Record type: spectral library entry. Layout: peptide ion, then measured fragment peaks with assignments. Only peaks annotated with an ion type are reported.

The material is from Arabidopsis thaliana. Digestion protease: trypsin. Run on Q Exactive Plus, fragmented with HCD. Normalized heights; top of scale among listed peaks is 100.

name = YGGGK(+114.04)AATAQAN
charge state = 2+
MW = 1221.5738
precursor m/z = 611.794
101.071 <31.17> [immonium Q]
133.061 <100.00> [y1]
136.076 <70.50> [immonium Y]
145.097 <10.15> [int. AT-CO]
173.092 <7.95> [int. AT]
187.071 <34.21> [y2-NH3]
193.097 <10.95> [a2]
200.102 <25.94> [int. AQ]
204.098 <70.03> [y2]
221.090 <20.15> [b2]
244.130 <9.82> [int. AAT]
271.140 <12.98> [int. AQA]
278.110 <8.75> [b3]
301.152 <8.97> [int. TAQ]
314.145 <18.70> [y3-H2O]
315.127 <10.80> [y3-NH3]
332.157 <7.54> [y3]
372.186 <7.58> [int. ATAQ]
386.172 <7.87> [y4-NH3]
437.213 <8.90> [b9-H2O 2+]
446.222 <13.25> [b9 2+]
501.244 <12.34> [b10-H2O 2+]
510.245 <9.77> [b10 2+]
545.764 <11.25> [b11 2+]
577.271 <21.10> [b5]
602.787 <6.94> [precursor-H2O 2+]
603.287 <8.04> [precursor-NH3 2+]
648.310 <18.44> [b6]
719.348 <33.86> [b7]
802.383 <11.34> [b8-H2O]
820.391 <24.01> [b8]
873.418 <7.77> [b9-H2O]
891.431 <34.03> [b9]
1001.479 <8.69> [b10-H2O]
1019.494 <23.39> [b10]
1090.511 <10.67> [b11]
Confidence: 99%

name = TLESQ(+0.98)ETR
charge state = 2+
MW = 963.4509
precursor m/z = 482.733
102.055 <6.30> [immonium E]
175.119 <18.91> [y1]
187.144 <100.00> [a2]
215.139 <22.77> [b2]
276.167 <7.40> [y2]
405.205 <3.69> [y3]
534.251 <5.16> [y4]
621.281 <22.16> [y5]
732.309 <6.90> [y6-H2O]
750.324 <54.88> [y6]
Confidence: 99%

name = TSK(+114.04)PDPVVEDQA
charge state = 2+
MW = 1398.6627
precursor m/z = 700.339
101.071 <40.62> [immonium Q]
200.103 <42.11> [y2-H2O]
201.086 <70.36> [y2-NH3]
218.113 <44.70> [y2]
296.197 <12.96> [int. PVV]
316.114 <28.66> [y3-NH3]
333.140 <23.17> [y3]
344.145 <25.51> [int. VED]
355.125 <41.14> [int. EDQ-H2O]
373.134 <26.95> [int. EDQ]
409.207 <33.28> [int. PDPV]
413.213 <48.95> [b3-H2O]
431.225 <100.00> [b3]
455.223 <18.70> [int. K(+114.04)PD]
508.276 <40.26> [int. PDPVV]
540.266 <15.22> [int. PVVED]
643.303 <36.08> [b5]
757.369 <28.98> [y7]
821.411 <22.73> [b7-H2O]
839.424 <73.88> [b7]
920.476 <25.22> [b8-H2O]
938.488 <72.61> [b8]
969.453 <51.61> [y9]
1067.525 <31.76> [b9]
Confidence: 99%

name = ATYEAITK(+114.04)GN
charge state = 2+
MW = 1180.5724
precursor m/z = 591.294
102.056 <7.92> [immonium E]
133.061 <21.94> [y1]
136.075 <100.00> [immonium Y]
145.097 <38.34> [a2]
173.055 <22.45> [y2-NH3]
173.092 <26.81> [b2]
190.081 <15.99> [y2]
318.145 <30.25> [b3-H2O]
364.149 <19.26> [int. YEA]
401.214 <16.52> [int. TK(+114.04)G]
432.218 <34.92> [y3]
465.195 <17.65> [b4]
518.225 <12.70> [b5-H2O]
533.265 <54.67> [y4]
536.233 <11.67> [b5]
646.345 <17.44> [y5]
717.388 <44.81> [y6]
732.361 <9.00> [b7-H2O]
846.429 <16.49> [y7]
1009.499 <14.00> [y8]
Confidence: 99%